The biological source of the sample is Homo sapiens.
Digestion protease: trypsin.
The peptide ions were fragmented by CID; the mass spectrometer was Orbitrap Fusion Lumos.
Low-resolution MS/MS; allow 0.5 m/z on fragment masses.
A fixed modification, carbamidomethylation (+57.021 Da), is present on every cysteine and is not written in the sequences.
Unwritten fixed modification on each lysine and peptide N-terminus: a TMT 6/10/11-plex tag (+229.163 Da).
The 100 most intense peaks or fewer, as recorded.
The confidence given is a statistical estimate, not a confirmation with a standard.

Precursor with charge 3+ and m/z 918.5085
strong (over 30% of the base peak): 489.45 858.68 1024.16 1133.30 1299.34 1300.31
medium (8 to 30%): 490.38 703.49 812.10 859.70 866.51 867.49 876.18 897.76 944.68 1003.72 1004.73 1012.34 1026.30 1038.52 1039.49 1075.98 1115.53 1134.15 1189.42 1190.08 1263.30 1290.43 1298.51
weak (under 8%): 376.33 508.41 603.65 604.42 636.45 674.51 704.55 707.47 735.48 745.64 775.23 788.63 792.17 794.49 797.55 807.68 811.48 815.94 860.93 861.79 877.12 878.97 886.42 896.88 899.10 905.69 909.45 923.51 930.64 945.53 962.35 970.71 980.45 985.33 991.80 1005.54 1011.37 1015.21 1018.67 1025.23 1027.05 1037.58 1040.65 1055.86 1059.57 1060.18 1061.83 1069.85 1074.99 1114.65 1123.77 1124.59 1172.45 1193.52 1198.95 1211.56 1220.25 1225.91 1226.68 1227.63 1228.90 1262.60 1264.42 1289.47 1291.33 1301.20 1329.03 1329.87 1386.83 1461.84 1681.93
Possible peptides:
- FMQASEDLLKEHYVDLK (99%)
Molecular formula: C117[13C]12H204N25[15N]3O35S; Calculated mass: 2752.5078 Da; Error: -1.5 ppm; Order taken from the database: none
Labelled peaks:
- y1, 376.33
- y2, 489.45
- y2 M+1, 490.38
- b2, 508.41
- y3, 604.42
- b3, 636.45
- y4, 703.49
- y4 M+1, 704.55
- b4, 707.47
- y8^2, 745.64
- b5, 794.49
- b10^2, 811.48
- y10^2, 858.68
- y5, 866.51
- y5 M+1, 867.49
- b11^2, 876.18
- b6, 923.51
- b12^2, 944.68
- y6, 1003.72
- y6 M+1, 1004.73
- y13^2, 1024.16
- b13^2, 1026.30
- b7, 1038.52
- b7 M+1, 1039.49
- b14^2, 1075.98
- y15^2, 1123.77
- b15^2, 1133.30
- y16^2, 1189.42
- b16^2, 1190.08